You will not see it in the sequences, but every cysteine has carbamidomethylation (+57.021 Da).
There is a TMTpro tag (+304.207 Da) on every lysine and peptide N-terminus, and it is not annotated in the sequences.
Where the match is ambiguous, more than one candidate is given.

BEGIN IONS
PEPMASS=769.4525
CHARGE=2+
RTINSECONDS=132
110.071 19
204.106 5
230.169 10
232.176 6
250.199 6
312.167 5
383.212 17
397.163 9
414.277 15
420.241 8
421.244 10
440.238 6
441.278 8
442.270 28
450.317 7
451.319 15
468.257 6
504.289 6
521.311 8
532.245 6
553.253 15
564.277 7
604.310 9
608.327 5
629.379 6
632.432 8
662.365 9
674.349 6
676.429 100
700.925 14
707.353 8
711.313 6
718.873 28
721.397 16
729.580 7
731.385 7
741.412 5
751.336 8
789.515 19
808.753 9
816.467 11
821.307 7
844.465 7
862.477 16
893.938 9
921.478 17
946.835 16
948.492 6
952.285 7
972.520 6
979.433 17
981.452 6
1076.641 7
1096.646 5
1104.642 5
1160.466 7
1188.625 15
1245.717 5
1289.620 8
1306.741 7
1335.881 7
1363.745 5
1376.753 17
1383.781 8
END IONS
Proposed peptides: {"HYGSLPQK": "95%"}
Mods: only the fixed ones
Error: -0.3 ppm
Share of listed intensity explained: 34%
Backbone bonds with an ion: 5 of 7
Source protein: Myelin basic protein (MBP, P02686)
Location: 202-209
Species: Homo sapiens
Measured neutral mass: 1536.890 Da
Specificity: one end was not made by the enzyme
Order taken from the database: Y2-G3, P6-Q7
Assignments:
| m/z | ion |
|---|---|
| 110.071 | imm H |
| 414.277 | a1 |
| 442.270 | b1 |
| 451.319 | y1 |
| 662.365 | b3 |
| 676.429 | y3 |
| 731.385 | b4-H2O |
| 789.515 | y4 |
| 844.465 | b5-H2O |
| 862.477 | b5 |
| 1096.646 | y7 |

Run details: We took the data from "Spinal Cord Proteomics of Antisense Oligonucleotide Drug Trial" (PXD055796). The sample comes from Homo sapiens. Sample details: run type: fraction series; material: spinal cord tissue; extract: high-pH reversed-phase peptide fraction; fraction: 23. The proteins underwent trypsin digestion. Mass spectrometer: Orbitrap Astral. Fragmentation method: HCD.